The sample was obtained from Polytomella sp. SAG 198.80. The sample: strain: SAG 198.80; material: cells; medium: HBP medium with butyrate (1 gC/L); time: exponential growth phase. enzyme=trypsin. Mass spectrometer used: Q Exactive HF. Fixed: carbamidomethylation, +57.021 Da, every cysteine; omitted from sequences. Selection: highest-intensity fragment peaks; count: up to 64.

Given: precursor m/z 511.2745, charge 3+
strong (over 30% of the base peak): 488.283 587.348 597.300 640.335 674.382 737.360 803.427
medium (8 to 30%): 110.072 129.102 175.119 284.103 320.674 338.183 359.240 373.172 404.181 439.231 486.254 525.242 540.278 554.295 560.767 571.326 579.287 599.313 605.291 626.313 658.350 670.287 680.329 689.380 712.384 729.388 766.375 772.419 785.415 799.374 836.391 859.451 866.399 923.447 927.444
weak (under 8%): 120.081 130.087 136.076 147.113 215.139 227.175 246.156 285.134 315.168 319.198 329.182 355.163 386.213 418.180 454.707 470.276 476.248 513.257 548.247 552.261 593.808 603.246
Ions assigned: y1+ at 175.119; y2+ at 246.156; internal LNS at 315.168; b6-H2O++ at 320.674; y6-NH3++ at 329.182; y3+ at 359.240; y4-H2O+ at 470.276; y4+ at 488.283; b5-NH3+ at 554.295; b5+ at 571.326; y5+ at 587.348; b6-H2O+ at 640.335; b6+ at 658.350; y6+ at 674.382; b7+ at 729.388; y7-H2O+ at 785.415; y7+ at 803.427; b9-H2O+ at 927.444
Proposed sequence: KSQLNSAESVELAR
Assignment confidence: 0.99
Molecular formula: C63H110N20O24
Theoretical neutral mass: 1530.8002 Da
Precursor error: +1.0 ppm
Explained intensity: 45%
Cleavages seen: 9 of 13
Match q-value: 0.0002
From protein: Clathrin heavy chain (PPAR00522_LOCUS12783, A0A7S0V4E8)
Location: 429-442